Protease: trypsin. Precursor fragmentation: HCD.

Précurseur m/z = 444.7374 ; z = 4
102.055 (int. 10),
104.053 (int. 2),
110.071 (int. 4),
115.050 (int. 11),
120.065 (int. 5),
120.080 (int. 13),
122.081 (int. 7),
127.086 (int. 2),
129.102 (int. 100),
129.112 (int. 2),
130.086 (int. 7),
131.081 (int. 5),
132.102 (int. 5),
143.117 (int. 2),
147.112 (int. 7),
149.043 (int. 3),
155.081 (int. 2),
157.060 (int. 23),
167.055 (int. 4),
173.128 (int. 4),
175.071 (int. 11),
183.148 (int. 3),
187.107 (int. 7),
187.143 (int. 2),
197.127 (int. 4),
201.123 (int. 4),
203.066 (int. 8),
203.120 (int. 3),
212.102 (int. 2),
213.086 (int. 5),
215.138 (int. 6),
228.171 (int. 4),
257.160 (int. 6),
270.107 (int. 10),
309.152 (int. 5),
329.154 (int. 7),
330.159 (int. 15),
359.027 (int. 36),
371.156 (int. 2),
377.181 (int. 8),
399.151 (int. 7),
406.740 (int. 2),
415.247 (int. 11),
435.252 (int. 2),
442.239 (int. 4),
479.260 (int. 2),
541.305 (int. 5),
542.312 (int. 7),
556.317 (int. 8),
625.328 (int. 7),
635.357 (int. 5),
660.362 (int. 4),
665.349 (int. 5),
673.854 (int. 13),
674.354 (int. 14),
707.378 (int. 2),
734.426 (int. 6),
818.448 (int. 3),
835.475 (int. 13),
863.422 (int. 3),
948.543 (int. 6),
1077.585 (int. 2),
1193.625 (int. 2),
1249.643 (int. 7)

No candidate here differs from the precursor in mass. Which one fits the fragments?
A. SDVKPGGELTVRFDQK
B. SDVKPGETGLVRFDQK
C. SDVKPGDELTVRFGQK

Which one? C, SDVKPGDELTVRFGQK. Series b and y, matched ions: 5 for A, 5 for B and 10 for C.

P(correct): 99%
Peak annotations:
129.102: y1-H2O
674.354: y12++ iso1
673.854: y12++
120.080: immonium F
835.475: y7
175.071: a2
102.055: immonium E
270.107: internal-PGD
203.066: b2
399.151: internal-PGDE
147.112: y1
1249.643: y11
130.086: y1-NH3
625.328: y11++
734.426: y6
257.160: y2-H2O
665.349: y12-NH3++
635.357: y5
818.448: y7-NH3
1077.585: y9
129.112: immonium R
479.260: y4